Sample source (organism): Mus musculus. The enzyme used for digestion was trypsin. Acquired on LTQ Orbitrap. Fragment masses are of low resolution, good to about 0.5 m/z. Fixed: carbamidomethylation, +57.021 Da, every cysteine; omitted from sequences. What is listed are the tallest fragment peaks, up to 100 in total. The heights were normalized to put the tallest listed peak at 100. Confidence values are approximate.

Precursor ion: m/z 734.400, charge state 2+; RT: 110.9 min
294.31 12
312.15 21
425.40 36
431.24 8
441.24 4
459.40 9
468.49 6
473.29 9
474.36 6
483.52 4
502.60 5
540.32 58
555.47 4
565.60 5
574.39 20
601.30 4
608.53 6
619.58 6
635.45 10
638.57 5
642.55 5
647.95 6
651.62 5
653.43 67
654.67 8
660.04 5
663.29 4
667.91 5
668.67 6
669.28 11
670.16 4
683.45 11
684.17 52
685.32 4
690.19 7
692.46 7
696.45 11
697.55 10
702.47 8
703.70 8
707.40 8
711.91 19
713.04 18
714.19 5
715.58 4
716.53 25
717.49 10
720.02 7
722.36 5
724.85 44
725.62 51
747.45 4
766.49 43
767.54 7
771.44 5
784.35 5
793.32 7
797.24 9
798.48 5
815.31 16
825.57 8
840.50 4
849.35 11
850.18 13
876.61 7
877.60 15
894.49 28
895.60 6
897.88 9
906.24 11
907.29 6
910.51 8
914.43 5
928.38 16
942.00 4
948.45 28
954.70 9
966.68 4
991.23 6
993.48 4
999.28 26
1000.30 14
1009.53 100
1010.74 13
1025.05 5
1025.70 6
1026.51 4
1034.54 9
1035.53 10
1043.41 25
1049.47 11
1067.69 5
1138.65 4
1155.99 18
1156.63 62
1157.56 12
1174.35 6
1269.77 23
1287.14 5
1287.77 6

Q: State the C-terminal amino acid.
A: R, that is, arginine.

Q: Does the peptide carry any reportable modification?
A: Yes. The peptide carries the following: a heavy SILAC label on R12.

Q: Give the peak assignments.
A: y2 (294.31); y3 (425.40); y4 (540.32); y5 (653.43); y6 (766.49); y7 (894.49); y8 (1009.53); y9 (1156.63); y10 (1269.77); y11++ (684.17); b3 (312.15); b4 (459.40); b5 (574.39); b6 (702.47); b7 (815.31); b8 (928.38); b9 (1043.41); b11 (1287.77); y7-H2O (876.61); y7-NH3 (877.60); y9-H2O (1138.65); b4-H2O (441.24); b8-H2O (910.51); a4 (431.24); y10++ or y5-H2O (635.45); precursor-H2O++ (725.62); y6 iso1 (767.54); y7 iso1 (895.60)

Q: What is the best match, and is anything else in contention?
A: TPLFDQIIDMLR[Label:13C(6)] 0.99

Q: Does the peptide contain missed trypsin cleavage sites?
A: No site was missed.